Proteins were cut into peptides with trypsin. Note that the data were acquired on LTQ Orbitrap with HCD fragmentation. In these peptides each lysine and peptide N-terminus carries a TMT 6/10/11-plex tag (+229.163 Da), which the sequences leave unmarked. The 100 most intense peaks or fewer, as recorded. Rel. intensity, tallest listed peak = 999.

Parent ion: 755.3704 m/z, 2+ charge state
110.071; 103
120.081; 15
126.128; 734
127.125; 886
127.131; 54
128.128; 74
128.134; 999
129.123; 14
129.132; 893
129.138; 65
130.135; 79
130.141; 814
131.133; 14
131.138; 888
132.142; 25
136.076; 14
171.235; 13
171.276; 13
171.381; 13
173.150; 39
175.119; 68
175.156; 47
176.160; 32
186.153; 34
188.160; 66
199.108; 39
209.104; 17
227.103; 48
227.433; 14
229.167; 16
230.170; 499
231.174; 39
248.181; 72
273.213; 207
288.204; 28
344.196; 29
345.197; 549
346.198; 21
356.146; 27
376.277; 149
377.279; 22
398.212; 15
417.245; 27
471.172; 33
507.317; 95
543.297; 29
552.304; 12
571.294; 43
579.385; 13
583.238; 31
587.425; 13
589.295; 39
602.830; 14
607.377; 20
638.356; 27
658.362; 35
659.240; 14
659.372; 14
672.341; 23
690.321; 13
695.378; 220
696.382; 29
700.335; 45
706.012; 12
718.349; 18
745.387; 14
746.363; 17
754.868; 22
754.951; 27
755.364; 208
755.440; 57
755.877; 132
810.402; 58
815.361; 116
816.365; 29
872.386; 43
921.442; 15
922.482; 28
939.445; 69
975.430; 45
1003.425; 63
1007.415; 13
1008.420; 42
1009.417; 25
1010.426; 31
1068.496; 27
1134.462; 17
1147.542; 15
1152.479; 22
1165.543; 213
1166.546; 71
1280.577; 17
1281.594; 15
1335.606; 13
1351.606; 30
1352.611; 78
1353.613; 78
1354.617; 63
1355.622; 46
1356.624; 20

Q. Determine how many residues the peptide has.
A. Length: 9 residues.

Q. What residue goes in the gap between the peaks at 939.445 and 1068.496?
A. That is a gap of 129.051, so it matches glutamate (E) (residue mass 129.043).

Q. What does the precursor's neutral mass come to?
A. With 1.00728 as the proton mass, (m/z − 1.00728) × 2 = 1508.726 Da.

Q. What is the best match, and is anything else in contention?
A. DPEEDGMMK (confidence 99%)

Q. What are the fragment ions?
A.
  376.277 y1
  507.317 y2
  638.356 y3
  695.378 y4
  810.402 y5
  939.445 y6
  1068.496 y7
  1165.543 y8
  345.197 b1
  571.294 b3
  700.335 b4
  815.361 b5
  872.386 b6
  1003.425 b7
  1134.462 b8
  921.442 y6-H2O
  1147.542 y8-H2O
  543.297 a3
  672.341 a4
  975.430 a7
  746.363 p-H2O^2+
  199.108 internal PE-CO
  227.103 internal PE
  356.146 internal PEE
  471.172 internal PEED
  230.170 whole tag
  126.128 reporter ion
  127.125 reporter ion
  127.131 reporter ion
  128.128 reporter ion
  128.134 reporter ion
  129.132 reporter ion
  129.138 reporter ion
  130.135 reporter ion
  130.141 reporter ion
  131.133 reporter ion
  131.138 reporter ion
  132.142 reporter ion isotope
  231.174 whole tag isotope
  346.198 b1 isotope
  377.279 y1 isotope
  696.382 y4 isotope
  816.365 b5 isotope
  1166.546 y8 isotope